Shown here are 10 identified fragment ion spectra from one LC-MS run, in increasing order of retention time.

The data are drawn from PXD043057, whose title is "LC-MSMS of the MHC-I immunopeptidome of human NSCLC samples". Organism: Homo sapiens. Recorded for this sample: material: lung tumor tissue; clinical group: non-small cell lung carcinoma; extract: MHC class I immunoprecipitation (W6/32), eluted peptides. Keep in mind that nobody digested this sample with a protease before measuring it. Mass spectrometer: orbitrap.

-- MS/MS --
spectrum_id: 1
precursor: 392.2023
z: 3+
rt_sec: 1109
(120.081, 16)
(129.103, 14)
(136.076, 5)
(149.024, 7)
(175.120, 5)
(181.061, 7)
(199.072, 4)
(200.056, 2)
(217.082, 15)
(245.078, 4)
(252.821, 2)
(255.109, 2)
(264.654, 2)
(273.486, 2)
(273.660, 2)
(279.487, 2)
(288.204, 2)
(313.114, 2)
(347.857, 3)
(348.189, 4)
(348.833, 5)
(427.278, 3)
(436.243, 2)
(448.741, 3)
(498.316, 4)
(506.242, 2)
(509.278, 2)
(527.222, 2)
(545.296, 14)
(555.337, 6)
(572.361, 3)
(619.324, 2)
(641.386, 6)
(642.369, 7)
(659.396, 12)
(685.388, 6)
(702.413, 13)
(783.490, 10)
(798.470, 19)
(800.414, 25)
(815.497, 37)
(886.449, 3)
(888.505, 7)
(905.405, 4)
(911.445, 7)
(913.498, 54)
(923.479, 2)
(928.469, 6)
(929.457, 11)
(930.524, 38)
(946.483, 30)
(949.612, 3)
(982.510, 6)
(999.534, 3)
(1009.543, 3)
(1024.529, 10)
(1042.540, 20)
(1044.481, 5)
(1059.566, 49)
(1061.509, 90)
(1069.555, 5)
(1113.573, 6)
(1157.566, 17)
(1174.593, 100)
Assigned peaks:
- 288.204: y2
- 572.361: y5
- 659.396: y6
- 815.497: y7
- 930.524: y8
- 1059.566: y9
- 245.078: b2
- 427.278: y3-NH3
- 498.316: y4-NH3
- 555.337: y5-NH3
- 641.386: y6-H2O
- 642.369: y6-NH3
- 798.470: y7-NH3
- 913.498: y8-NH3
- 1042.540: y9-NH3
- 217.082: a2
- 1174.593: precursor
Hits:
1. DEDRSGARRL	99%
Cleavages seen: 6 of 9
Neutral mass: 1173.585 Da

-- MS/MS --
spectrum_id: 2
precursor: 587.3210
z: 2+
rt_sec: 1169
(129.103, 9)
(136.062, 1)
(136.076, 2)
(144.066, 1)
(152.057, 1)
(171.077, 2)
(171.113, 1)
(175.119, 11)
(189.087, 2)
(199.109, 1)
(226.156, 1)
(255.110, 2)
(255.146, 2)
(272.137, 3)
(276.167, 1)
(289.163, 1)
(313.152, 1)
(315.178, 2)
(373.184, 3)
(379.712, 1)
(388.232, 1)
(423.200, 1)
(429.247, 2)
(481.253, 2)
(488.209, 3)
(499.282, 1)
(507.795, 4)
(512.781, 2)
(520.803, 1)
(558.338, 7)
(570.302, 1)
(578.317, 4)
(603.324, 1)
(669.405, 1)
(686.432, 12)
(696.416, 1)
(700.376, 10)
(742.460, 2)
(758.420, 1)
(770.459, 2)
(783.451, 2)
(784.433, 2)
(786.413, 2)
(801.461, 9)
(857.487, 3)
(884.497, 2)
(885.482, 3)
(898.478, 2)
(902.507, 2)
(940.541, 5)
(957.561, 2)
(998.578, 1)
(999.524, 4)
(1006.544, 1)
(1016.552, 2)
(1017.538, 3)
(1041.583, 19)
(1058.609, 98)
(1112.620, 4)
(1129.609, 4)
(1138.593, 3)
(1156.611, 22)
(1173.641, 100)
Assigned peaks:
- 175.119: y1
- 289.163: y2
- 388.232: y3
- 558.338: y5
- 686.432: y6
- 801.461: y7
- 957.561: y8
- 1058.609: y9
- 373.184: b3
- 488.209: b4
- 786.413: b7
- 885.482: b8
- 999.524: b9
- 272.137: y2-NH3
- 669.405: y6-NH3
- 783.451: y7-H2O
- 784.433: y7-NH3
- 940.541: y8-NH3
- 1041.583: y9-NH3
- 520.803: y9-H2O 2+
- 189.087: a2
- 758.420: a7
- 857.487: a8
- 578.317: precursor-H2O 2+
- 1173.641: precursor
- 171.113: internal GL
Hits:
1. DTRDKGLVNR	99%
Cleavages seen: 8 of 9
Neutral mass: 1172.627 Da

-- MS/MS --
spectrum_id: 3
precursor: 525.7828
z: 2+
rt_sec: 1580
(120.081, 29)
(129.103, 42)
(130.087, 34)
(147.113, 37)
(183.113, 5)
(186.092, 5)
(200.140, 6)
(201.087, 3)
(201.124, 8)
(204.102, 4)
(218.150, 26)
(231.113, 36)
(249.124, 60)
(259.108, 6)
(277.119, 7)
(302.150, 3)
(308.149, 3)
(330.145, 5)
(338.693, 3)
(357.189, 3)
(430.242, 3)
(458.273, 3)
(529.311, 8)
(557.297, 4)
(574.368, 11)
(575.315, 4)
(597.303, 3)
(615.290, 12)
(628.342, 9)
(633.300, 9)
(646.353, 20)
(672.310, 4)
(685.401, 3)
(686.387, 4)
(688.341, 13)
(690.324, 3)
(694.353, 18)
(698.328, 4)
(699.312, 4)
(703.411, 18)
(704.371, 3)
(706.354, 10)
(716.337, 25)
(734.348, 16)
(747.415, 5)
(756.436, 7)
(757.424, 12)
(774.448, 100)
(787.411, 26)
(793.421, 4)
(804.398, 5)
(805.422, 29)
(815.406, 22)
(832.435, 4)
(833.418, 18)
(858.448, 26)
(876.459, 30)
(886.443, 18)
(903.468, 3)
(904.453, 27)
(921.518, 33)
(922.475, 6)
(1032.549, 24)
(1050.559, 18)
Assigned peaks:
- 147.113: y1
- 218.150: y2
- 574.368: y5
- 703.411: y6
- 774.448: y7
- 921.518: y8
- 277.119: b2
- 633.300: b5
- 734.348: b6
- 833.418: b7
- 904.453: b8
- 129.103: y1-H2O
- 130.087: y1-NH3
- 200.140: y2-H2O
- 201.124: y2-NH3
- 685.401: y6-H2O
- 686.387: y6-NH3
- 756.436: y7-H2O
- 757.424: y7-NH3
- 259.108: b2-H2O
- 330.145: b3-H2O
- 615.290: b5-H2O
- 308.149: b5-H2O 2+
- 716.337: b6-H2O
- 815.406: b7-H2O
- 886.443: b8-H2O
- 249.124: a2
- 706.354: a6
- 805.422: a7
- 876.459: a8
- 1050.559: precursor
- 201.087: internal AE
- 357.189: internal AER
- 120.081: immonium F
Hits:
1. EFAERTVAK	99%
Cleavages seen: 8 of 8
Neutral mass: 1049.551 Da

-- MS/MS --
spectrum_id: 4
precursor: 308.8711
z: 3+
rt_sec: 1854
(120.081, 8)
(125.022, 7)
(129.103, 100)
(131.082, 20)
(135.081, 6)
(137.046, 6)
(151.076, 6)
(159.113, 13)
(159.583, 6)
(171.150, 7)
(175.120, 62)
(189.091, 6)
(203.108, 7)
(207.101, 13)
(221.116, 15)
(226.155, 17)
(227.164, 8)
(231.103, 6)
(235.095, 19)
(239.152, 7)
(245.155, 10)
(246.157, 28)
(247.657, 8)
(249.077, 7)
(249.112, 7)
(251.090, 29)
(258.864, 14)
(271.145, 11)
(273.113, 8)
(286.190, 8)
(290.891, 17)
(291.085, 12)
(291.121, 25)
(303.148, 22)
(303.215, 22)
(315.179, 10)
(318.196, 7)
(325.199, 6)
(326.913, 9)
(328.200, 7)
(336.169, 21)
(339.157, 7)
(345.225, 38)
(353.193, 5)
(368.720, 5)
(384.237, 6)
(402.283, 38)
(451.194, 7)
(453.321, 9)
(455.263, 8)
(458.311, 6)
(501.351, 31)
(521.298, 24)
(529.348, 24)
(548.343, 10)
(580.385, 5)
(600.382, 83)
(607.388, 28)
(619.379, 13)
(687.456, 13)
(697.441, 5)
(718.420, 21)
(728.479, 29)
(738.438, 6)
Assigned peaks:
- 175.120: y1
- 246.157: y2
- 345.225: y3
- 458.311: y4
- 529.348: y5
- 600.382: y6
- 728.479: y7
- 580.385: b6
- 328.200: y3-NH3
Hits:
1. VPKAAIVAR	99%
Cleavages seen: 7 of 8
Neutral mass: 923.591 Da

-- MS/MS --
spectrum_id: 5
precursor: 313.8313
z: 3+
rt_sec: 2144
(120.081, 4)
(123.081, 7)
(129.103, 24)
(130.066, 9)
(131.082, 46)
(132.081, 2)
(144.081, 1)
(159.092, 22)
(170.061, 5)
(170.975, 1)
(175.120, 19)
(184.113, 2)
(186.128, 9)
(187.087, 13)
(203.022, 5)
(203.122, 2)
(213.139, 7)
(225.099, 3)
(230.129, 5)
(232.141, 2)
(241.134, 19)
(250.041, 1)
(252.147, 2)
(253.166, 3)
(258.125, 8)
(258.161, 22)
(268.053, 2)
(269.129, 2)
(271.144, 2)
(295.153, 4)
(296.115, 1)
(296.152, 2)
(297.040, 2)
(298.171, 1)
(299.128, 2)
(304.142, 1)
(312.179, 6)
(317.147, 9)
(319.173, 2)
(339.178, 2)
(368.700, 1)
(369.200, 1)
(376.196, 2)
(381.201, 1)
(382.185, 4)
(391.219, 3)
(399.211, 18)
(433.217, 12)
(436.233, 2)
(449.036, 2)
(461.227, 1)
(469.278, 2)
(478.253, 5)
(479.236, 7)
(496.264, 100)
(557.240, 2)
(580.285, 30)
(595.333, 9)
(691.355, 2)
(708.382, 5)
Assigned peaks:
- 175.120: y1
- 312.179: y2
- 399.211: y3
- 496.264: y4
- 595.333: y5
- 298.171: y5 2+
- 295.153: y2-NH3
- 381.201: y3-H2O
- 382.185: y3-NH3
- 478.253: y4-H2O
- 479.236: y4-NH3
- 131.082: a2
- 225.099: internal SH
- 230.129: internal AW-CO
- 258.125: internal AW
- 159.092: immonium W
Hits:
1. SAWVPSHR	99%
Cleavages seen: 5 of 7
Neutral mass: 938.472 Da

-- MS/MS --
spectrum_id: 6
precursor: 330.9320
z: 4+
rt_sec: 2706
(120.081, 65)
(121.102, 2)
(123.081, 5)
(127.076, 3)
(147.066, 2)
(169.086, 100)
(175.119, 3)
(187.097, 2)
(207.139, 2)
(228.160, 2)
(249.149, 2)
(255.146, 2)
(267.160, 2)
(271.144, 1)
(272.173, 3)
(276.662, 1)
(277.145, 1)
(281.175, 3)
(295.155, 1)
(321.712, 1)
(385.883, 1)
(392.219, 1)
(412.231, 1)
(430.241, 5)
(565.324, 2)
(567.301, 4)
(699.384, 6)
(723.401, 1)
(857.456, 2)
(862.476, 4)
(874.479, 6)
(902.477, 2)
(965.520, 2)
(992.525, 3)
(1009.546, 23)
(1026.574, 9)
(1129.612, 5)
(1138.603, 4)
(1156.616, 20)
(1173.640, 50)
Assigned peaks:
- 175.119: y1
- 272.173: y2
- 430.241: y4
- 567.301: y5
- 723.401: y6
- 1026.574: y8
- 1173.640: y9
- 255.146: y2-NH3
- 412.231: y4-H2O
- 862.476: y7-NH3
- 1009.546: y8-NH3
- 1156.616: y9-NH3
- 120.081: immonium F
Hits:
1. FFFRRHGTPR	99%
Cleavages seen: 7 of 9
Neutral mass: 1319.699 Da

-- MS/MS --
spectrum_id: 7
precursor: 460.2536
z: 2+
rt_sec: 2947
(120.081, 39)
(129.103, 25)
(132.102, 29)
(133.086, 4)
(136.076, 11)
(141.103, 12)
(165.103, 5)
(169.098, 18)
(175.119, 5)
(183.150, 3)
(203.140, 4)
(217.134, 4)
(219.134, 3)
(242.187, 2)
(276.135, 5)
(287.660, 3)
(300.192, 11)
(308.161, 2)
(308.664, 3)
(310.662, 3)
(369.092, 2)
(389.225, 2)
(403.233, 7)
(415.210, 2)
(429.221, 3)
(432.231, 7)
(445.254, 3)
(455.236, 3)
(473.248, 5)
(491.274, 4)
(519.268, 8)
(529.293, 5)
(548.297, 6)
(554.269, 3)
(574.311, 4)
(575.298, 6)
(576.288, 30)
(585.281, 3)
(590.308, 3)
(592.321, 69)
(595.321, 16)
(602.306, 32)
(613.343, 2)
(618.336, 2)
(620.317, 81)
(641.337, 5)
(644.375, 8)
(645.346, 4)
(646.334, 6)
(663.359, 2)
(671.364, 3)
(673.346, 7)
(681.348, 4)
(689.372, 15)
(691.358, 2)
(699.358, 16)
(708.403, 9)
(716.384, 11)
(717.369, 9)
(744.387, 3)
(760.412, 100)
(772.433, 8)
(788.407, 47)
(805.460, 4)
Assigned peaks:
- 132.102: y1
- 203.140: y2
- 300.192: y3
- 644.375: y6
- 772.433: y7
- 276.135: b2
- 519.268: b4
- 620.317: b5
- 310.662: b5 2+
- 717.369: b6
- 788.407: b7
- 415.210: b3-NH3
- 602.306: b5-H2O
- 699.358: b6-H2O
- 491.274: a4
- 592.321: a5
- 689.372: a6
- 760.412: a7
- 141.103: internal PA-CO
- 169.098: internal PA
- 473.248: internal QRST
- 120.081: immonium F
Hits:
1. FQRSTPAI	99%
Cleavages seen: 6 of 7
Neutral mass: 918.493 Da

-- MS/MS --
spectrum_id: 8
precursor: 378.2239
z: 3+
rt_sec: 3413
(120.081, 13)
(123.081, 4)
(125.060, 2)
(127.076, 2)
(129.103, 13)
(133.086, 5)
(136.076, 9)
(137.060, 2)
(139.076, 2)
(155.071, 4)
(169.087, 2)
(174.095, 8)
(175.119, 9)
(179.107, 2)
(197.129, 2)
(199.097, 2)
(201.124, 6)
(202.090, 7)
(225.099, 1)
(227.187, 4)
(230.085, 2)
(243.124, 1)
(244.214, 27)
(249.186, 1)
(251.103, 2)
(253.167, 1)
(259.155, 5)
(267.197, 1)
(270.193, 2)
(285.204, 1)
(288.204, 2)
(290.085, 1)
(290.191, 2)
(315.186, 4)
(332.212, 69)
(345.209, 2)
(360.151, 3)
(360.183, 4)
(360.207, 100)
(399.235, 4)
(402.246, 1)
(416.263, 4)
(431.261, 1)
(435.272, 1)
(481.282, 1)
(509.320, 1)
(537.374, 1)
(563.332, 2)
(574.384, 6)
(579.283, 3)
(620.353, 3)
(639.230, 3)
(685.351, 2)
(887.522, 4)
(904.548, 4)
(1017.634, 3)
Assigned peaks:
- 175.119: y1
- 288.204: y2
- 416.263: y3
- 563.332: y4
- 620.353: y5
- 904.548: y7
- 1017.634: y8
- 509.320: y8 2+
- 270.193: y2-H2O
- 399.235: y3-NH3
- 887.522: y7-NH3
- 201.124: a2
- 120.081: immonium F
Hits:
1. DIRKGFQLR	90%
Cleavages seen: 7 of 8
Neutral mass: 1131.650 Da

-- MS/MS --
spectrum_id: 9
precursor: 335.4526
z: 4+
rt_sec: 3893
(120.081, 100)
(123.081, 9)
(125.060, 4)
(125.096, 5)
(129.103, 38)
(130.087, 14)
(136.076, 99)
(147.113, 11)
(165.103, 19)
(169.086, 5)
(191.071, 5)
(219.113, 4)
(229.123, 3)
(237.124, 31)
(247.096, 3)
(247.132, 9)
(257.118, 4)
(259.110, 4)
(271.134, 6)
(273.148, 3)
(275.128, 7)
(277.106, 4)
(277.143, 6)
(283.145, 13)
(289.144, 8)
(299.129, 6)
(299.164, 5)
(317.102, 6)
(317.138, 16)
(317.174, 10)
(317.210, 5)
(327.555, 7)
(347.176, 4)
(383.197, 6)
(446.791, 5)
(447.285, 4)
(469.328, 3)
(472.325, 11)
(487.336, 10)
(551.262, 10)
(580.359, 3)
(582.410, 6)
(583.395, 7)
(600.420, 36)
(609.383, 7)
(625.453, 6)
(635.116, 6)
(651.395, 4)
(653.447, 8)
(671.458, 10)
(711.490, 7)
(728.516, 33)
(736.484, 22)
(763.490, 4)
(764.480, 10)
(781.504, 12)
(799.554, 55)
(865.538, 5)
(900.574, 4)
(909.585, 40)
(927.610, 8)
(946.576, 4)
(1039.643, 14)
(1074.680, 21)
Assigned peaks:
- 147.113: y1
- 487.336: y4
- 600.420: y5
- 728.516: y6
- 799.554: y7
- 927.610: y8
- 1074.680: y9
- 129.103: y1-H2O
- 130.087: y1-NH3
- 469.328: y4-H2O
- 583.395: y5-NH3
- 711.490: y6-NH3
- 237.124: a2
- 120.081: immonium F
- 136.076: immonium Y
Hits:
1. TYFQAKIRALK	99%
Cleavages seen: 7 of 10
Neutral mass: 1337.781 Da

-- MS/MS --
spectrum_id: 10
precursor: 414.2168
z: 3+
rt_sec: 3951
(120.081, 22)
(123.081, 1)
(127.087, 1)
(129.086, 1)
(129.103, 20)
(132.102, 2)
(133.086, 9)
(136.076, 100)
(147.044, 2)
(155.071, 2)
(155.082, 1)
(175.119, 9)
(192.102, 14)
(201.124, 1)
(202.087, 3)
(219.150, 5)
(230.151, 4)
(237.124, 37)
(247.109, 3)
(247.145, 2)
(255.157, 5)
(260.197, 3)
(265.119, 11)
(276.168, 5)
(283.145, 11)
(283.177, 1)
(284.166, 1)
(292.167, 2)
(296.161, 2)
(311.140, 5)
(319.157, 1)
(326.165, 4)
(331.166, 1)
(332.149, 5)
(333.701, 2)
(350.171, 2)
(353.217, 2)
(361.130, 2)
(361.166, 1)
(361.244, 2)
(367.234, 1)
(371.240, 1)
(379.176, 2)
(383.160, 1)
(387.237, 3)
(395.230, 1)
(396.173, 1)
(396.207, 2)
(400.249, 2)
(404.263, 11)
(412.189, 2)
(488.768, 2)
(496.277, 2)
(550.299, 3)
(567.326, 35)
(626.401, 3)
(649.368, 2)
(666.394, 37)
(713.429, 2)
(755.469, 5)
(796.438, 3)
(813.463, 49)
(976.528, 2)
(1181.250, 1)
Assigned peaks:
- 175.119: y1
- 276.168: y2
- 404.263: y3
- 567.326: y4
- 284.166: y4 2+
- 666.394: y5
- 333.701: y5 2+
- 813.463: y6
- 976.528: y7
- 488.768: y7 2+
- 265.119: b2
- 387.237: y3-NH3
- 550.299: y4-NH3
- 649.368: y5-NH3
- 796.438: y6-NH3
- 247.109: b2-H2O
- 237.124: a2
- 219.150: internal FV-CO
- 230.151: internal KT
- 247.145: internal FV
- 283.145: internal YF-CO
- 292.167: internal YK
- 311.140: internal YF
- 412.189: internal TYF
- 120.081: immonium F
- 136.076: immonium Y
Hits:
1. YTYFVYKTR	99%
Cleavages seen: 7 of 8
Neutral mass: 1239.629 Da